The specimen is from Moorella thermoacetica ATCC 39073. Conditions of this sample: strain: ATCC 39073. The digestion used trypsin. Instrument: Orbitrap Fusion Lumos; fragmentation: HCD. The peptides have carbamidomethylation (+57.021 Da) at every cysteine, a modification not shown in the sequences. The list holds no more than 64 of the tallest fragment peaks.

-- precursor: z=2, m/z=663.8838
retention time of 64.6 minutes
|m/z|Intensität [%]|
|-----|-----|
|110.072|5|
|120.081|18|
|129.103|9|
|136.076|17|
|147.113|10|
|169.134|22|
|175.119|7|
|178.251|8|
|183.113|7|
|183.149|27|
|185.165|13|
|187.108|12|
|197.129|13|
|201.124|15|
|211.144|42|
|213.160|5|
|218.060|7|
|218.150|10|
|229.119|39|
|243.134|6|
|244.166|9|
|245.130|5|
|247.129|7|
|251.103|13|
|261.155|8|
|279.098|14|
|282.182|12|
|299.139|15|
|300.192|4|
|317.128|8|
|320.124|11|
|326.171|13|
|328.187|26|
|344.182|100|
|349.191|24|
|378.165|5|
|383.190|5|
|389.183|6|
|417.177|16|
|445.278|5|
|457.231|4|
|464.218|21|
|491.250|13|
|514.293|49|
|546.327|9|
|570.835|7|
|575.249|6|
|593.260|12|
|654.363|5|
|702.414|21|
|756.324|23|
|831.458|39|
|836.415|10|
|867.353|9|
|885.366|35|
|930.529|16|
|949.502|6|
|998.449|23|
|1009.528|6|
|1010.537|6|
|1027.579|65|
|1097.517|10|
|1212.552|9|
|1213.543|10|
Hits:
- VSLPVEGVTALNK | confident, 99%
Formula: C59H103N15O19 | Precursor mass error: -1.8 ppm | Bonds covered: 9 of 12 | Protein's organism: Moorella thermoacetica | Measured neutral mass: 1325.753 Da
Matched peaks: 1027.579: y10, 514.293: y10++, 831.458: y8, 702.414: y7, 930.529: y9, 326.171: int. PVE, 187.108: b2, 282.182: b3-H2O, 147.113: y1, 129.103: y1-H2O, 546.327: y5, 261.155: y2, 570.835: y11++, 445.278: y4, 383.190: int. PVEG, 300.192: b3
Probably mixed in: IDVIEYEDMAK (2+), giving 218.150: y2, 229.119: b2, 328.187: b3, 349.191: y3, 464.218: y4, 593.260: y5, 756.324: y6, 885.366: y7, 998.449: y8, 1097.517: y9, 1212.552: y10